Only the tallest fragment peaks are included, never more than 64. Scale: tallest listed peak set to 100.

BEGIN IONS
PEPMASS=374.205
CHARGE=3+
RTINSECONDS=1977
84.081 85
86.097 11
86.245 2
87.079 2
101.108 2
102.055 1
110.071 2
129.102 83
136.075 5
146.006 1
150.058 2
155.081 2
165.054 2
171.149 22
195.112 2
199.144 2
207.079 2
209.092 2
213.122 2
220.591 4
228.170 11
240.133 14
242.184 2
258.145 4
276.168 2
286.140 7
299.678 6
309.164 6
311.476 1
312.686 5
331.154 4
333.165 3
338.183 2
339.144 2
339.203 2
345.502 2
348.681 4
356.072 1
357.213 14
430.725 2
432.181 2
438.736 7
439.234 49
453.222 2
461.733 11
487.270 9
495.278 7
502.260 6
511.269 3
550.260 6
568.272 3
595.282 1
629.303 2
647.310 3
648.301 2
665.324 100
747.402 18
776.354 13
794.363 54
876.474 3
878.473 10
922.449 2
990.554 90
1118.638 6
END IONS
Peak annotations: 84.081 [imm(K-NH3)], 101.108 [imm(K)], 102.055 [imm(E)], 136.075 [imm(Y)], 171.149 [a2], 199.144 [b2], 333.165 [y5²⁺], 338.183 [y2], 339.203 [internal VKE-H2O], 357.213 [internal VKE], 439.234 [y3], 453.222 [y7-NH3²⁺], 461.733 [y7²⁺], 502.260 [y8-H2O²⁺], 511.269 [y8²⁺], 550.260 [y4-H2O], 568.272 [y4], 647.310 [y5-H2O], 648.301 [y5-NH3], 665.324 [y5], 776.354 [y6-H2O], 794.363 [y6], 922.449 [y7]
ID: VVKEPETRY
Estimated confidence: firm
Modified residues: none | Calculated mass: 1119.5924 Da | Bond coverage: 7 of 8 | Protein: Lysine-rich nucleolar protein 1 (KNOP1, Q1ED39) | Protein positions: 21-29 | Observed mass: 1119.593 Da | Stretches of unproven order: R8-Y9

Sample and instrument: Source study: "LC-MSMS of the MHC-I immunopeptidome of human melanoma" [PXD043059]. The sample was sourced from Homo sapiens. Sample conditions: extract: MHC class I immunoprecipitated peptides. The peptides were measured without protease digestion. What were the spectra measured on? orbitrap.